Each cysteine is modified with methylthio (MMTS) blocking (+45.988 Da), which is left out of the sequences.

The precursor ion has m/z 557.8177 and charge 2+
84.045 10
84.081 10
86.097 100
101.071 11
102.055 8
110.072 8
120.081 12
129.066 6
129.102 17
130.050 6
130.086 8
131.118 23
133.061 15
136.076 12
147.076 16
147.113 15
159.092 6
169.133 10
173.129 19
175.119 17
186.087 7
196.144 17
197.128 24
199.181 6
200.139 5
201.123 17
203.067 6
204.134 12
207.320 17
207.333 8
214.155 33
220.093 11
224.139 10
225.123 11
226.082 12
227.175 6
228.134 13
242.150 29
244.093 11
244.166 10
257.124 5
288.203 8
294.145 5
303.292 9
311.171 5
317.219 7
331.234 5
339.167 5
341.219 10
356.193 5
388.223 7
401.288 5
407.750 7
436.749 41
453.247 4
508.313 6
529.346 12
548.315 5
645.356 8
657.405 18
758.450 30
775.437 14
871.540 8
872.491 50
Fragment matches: 175.119 y1 +R, 288.203 y2 +L, 401.288 y3 +L, 529.346 y4 +Q, 657.405 y5 +Q, 758.450 y6 +T, 871.540 y7 +L, 244.093 b2 +EN, 226.082 b2-18, 339.167 b3-18, 102.055 a1, 84.045 immonium E-18, 86.097 immonium L/I, 101.071 immonium Q
Assignment: ENLTQQLLR
P(correct): 0.90
Could also be: LQNLNDVLGK via the M+1 peak (0.05)
Formula: C47H83N15O16 | Measured neutral mass: 1113.621 Da | Order not fixed by the main ion series: E1-N2

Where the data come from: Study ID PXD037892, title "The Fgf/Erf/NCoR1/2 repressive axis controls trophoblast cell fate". The sample was prepared from Mus musculus. Recorded for this sample: strain: TSGFP trophoblast stem cell line; material: trophoblast stem cells; genotype: Tbl1x-3xFlag overexpression; treatment: PD0325901; dose: 3 µM; extract: anti-FLAG co-immunoprecipitation of nuclear extract, on-bead digest; method: Q Exactive HF. The protease used was trypsin. Note that fragmentation was by HCD.